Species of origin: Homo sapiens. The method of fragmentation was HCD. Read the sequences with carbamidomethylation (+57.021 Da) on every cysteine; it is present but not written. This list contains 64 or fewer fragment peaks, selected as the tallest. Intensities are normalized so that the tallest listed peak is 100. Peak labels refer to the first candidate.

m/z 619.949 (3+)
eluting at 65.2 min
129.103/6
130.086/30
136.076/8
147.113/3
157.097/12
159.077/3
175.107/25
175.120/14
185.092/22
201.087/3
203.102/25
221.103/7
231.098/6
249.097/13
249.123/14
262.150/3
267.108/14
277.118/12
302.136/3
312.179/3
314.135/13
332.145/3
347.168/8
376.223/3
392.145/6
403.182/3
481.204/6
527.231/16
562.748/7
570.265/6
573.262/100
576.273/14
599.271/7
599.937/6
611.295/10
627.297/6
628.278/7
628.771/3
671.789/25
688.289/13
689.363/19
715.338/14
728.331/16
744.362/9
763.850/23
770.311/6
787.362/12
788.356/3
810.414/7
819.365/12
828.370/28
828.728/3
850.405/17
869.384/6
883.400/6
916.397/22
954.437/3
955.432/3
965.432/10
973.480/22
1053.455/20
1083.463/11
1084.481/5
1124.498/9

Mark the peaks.
175.11: a2, 175.12: y1, 185.09: b2-H2O, 201.09: internal EA, 203.10: b2, 231.10: internal TE, 249.10: internal HE-H2O, 267.11: internal HE, 302.14: internal TEA, 314.14: b3-H2O, 332.15: b3, 347.17: y3, 403.18: b4, 481.20: internal HEVD, 527.23: y9++, 562.75: y10++, 573.26: y5, 628.28: y11++, 671.79: y12++, 688.29: y6, 728.33: y13++, 763.85: y14++, 787.36: y7, 819.37: y15-H2O++, 828.37: y15++, 916.40: y8, 1053.46: y9, 1124.50: y10

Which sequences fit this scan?
1) TTEALSMAHEVDPEGDR | 99%

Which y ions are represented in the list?
y1, y3, y5, y6, y7, y8, y9, y10, y11, y12, y13, y14 and y15.

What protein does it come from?
Interferon-induced GTP-binding protein Mx2 (MX2, P20592), residues 272 to 288.